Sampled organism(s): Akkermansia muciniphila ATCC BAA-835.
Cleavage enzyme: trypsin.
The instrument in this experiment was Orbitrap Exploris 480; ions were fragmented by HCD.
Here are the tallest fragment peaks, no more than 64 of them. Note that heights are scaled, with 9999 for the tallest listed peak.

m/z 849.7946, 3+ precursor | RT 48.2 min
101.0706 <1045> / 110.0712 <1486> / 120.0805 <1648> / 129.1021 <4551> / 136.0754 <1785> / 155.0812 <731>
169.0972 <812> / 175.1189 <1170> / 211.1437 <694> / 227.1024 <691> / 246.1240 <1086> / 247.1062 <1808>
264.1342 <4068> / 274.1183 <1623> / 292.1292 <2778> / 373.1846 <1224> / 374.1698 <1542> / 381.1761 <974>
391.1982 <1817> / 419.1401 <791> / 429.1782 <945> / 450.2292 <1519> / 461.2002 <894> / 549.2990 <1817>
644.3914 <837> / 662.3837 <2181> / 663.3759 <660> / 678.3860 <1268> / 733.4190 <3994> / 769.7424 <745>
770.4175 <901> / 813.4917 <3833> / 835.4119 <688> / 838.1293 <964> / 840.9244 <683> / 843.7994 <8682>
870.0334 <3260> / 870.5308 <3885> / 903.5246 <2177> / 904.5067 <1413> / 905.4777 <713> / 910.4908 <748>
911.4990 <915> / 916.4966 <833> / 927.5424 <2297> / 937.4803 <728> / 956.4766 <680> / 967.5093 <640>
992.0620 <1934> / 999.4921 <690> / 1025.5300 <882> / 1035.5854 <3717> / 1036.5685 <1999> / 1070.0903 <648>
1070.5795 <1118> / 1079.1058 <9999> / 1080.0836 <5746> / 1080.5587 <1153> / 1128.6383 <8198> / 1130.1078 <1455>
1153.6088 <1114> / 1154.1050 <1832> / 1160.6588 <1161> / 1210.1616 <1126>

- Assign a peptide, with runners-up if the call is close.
  QYVSSEDIPRVLSGLGIAIVSTSR
Confidence in the match: almost certain, 99%

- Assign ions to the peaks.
  101.0706 a1, 136.0754 immonium Y, 175.1189 y1, 211.1437 int(IP), 264.1342 a2, 274.1183 b2-H2O, 292.1292 b2, 373.1846 b3-H2O, 374.1698 b3-NH3, 391.1982 b3, 419.1401 int(SSED), 450.2292 y4, 461.2002 b4-NH3, 549.2990 y5, 662.3837 y6, 733.4190 y7, 813.4917 y16 2+, 843.7994 prec-H2O 3+, 870.0334 y17 2+, 870.5308 y17 2+ M+1, 903.5246 y9, 927.5424 y18 2+, 992.0620 y19 2+, 1035.5854 y20 2+, 1070.0903 y21-H2O 2+, 1070.5795 y21-NH3 2+, 1079.1058 y21 2+, 1128.6383 y22 2+, 1160.6588 y12, 1210.1616 y23 2+

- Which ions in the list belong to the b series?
  b2 and b3.

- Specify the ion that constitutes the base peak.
  m/z 1079.1058 is assigned as y21 2+, that is, the last 21 residues (SSEDIPRVLSGLGIAIVSTSR), charge 2+.

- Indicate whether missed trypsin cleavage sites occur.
  1 found, after R10.

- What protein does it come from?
  Small ribosomal subunit protein uS8 (rpsH, B2UQM4), residues 88 to 111.